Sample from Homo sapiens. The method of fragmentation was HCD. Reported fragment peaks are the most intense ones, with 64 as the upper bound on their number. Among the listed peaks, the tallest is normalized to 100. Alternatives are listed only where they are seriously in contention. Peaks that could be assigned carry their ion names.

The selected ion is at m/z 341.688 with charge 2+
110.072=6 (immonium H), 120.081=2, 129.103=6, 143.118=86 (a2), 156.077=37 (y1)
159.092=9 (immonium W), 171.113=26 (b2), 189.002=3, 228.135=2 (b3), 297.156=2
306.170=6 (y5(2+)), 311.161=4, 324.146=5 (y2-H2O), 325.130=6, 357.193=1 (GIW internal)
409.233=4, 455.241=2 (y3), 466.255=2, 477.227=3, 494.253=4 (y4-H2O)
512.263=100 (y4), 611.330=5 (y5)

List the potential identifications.
1. AVGIWH | strong

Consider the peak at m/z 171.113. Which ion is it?
The ion at m/z 171.113 is b2, corresponding to the first 2 residues (AV), charge 1+.

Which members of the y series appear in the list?
y1, y3, y4 and y5.

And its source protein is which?
Large ribosomal subunit protein eL43 (RPL37A, P61513), residues 51 to 56.

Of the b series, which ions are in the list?
b2 and b3.